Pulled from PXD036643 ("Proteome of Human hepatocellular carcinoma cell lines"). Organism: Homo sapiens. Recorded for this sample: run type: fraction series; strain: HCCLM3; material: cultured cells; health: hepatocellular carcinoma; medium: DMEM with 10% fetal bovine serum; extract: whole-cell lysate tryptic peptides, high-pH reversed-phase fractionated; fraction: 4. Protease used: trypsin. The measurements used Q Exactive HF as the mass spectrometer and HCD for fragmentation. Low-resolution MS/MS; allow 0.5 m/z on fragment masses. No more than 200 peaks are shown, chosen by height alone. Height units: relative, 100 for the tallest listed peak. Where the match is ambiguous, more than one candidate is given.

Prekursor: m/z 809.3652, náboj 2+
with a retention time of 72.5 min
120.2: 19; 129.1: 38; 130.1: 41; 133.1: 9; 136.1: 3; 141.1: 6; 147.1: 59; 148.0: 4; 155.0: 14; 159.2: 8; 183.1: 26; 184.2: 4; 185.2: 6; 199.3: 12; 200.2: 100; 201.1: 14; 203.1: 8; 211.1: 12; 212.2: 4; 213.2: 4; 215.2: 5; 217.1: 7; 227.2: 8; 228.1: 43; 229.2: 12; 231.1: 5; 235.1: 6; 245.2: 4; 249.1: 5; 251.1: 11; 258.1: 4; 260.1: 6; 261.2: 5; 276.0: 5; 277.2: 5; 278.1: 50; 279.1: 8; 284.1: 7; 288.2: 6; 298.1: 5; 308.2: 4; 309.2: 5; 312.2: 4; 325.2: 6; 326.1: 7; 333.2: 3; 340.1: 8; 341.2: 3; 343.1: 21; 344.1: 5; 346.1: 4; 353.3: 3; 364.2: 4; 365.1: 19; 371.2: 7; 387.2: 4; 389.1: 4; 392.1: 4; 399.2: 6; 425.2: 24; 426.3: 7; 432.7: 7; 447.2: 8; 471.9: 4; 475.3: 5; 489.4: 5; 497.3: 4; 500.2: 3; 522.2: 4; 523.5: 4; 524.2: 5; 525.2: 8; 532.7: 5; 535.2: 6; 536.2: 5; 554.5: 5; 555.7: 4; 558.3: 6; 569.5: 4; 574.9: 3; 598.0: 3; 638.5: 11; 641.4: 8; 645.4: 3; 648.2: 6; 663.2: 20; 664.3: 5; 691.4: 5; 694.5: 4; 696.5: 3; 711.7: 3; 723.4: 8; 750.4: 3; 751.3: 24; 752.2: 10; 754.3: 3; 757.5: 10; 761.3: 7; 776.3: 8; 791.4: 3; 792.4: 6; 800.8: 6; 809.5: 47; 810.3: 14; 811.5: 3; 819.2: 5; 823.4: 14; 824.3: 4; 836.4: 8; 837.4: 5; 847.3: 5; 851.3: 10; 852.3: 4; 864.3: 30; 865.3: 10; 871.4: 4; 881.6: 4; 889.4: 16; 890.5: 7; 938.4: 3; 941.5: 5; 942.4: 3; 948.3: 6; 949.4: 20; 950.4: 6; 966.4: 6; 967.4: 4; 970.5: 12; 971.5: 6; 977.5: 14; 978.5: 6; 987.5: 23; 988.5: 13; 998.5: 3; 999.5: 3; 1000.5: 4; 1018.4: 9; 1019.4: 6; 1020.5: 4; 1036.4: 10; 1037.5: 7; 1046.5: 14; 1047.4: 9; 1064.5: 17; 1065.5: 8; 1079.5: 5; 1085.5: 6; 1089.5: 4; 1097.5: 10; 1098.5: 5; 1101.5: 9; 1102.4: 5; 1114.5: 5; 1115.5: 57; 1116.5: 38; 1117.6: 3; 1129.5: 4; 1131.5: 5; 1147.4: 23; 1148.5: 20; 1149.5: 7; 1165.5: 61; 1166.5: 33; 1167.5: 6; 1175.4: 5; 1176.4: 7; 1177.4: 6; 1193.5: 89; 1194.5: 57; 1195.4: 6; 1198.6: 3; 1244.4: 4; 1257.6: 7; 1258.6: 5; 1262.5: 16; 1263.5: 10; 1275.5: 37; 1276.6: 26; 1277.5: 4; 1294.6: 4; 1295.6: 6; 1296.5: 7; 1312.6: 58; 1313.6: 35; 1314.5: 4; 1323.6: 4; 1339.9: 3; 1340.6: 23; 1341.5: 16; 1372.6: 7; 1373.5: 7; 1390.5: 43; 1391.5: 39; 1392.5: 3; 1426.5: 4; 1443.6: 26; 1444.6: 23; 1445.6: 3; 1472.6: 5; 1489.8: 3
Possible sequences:
1) NLDC(cam)PELISEFMK and a sodium ion in place of a proton (+21.982 Da), position not fixed by the fragments [0.90]
From protein: Chromobox protein homolog 5 (CBX5, P45973); Protein positions: 56-68; Measured neutral mass: 1616.716 Da
Matched peaks: 120.2 -> imm F, 129.1 -> y1-H2O, 130.1 -> y1-NH3, 147.1 -> y1, 200.2 -> a2, 211.1 -> b2-NH3, 228.1 -> b2, 260.1 -> y2-H2O, 278.1 -> y2, 325.2 -> b3-H2O, 326.1 -> b3-NH3, 343.1 -> b3, 425.2 -> y3, 426.3 -> y3 isotope, 638.5 -> y10^2+, 641.4 -> y5, 751.3 -> b6, 752.2 -> b6 isotope, 754.3 -> y6, 847.3 -> b7-NH3, 864.3 -> b7, 865.3 -> b7 isotope, 949.4 -> a8, 977.5 -> b8, 978.5 -> b8 isotope, 1000.5 -> y8-H2O, 1018.4 -> y8, 1019.4 -> y8 isotope, 1036.4 -> a9, 1046.5 -> b9-H2O, 1064.5 -> b9, 1065.5 -> b9 isotope, 1097.5 -> y9-H2O, 1115.5 -> y9, 1116.5 -> y9 isotope, 1193.5 -> b10, 1194.5 -> b10 isotope, 1257.6 -> y10-H2O, 1275.5 -> y10, 1276.6 -> y10 isotope, 1323.6 -> b11-NH3, 1340.6 -> b11, 1341.5 -> b11 isotope, 1372.6 -> y11-H2O, 1373.5 -> y11-NH3, 1390.5 -> y11, 1391.5 -> y11 isotope, 1443.6 -> a12